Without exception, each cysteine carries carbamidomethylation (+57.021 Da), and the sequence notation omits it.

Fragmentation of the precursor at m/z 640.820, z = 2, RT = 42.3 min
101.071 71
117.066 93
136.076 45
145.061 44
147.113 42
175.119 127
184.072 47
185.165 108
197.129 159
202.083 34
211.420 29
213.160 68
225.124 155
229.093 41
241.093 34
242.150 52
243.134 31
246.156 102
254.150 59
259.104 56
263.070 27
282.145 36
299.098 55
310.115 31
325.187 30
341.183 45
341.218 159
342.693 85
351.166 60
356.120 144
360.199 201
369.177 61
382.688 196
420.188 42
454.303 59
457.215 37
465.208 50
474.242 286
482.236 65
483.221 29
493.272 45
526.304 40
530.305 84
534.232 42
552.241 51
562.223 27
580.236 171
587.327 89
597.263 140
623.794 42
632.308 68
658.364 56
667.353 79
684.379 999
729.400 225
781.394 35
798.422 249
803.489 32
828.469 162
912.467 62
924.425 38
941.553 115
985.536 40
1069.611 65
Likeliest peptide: (pyro)-QLGSNNPLNNAR
Probability correct: 99%
Modified residues: cyclisation to pyroglutamate on the N-terminus
Chemical formula: C52H85N19O19
Monoisotopic mass: 1279.6269 Da
Order taken from the database: Q1-L2
Fragment ions:
101.071: imm. Q
117.066: int GS-CO
145.061: int GS
175.119: y1
184.072: int SN-H2O
197.129: a2
202.083: int SN
225.124: b2
229.093: int NN
241.093: int GSN-H2O
246.156: y2
254.150: a3
259.104: int GSN
282.145: b3
325.187: int NPL
341.183: a4
342.693: y6 2+
351.166: b4-H2O
360.199: y3
369.177: b4
457.215: y4-NH3
465.208: b5-H2O
474.242: y4
483.221: b5
580.236: b6-NH3
587.327: y5
597.263: b6
632.308: parent-NH3 2+
667.353: y6-NH3
684.379: y6
781.394: y7-NH3
798.422: y7
912.467: y8
Likely also present: VIQLVAQGLANR/2 at m/z 641.39, with b2 213.160, b3 341.218, b4 454.303, y5 530.305, y6 658.364, y7 729.400, y8 828.469, y9 941.553, y10 1069.611

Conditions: Sample organism: Synechocystis sp. PCC 6803 substr. GT-I. Recorded for this sample: strain: PCC 6803 substrain GT-I; material: cells; medium: BG-11; setting: turbidostat photobioreactor, artificial day-night light regime, 7% CO2. For digestion, trypsin was used. Acquired on Q Exactive HF with HCD.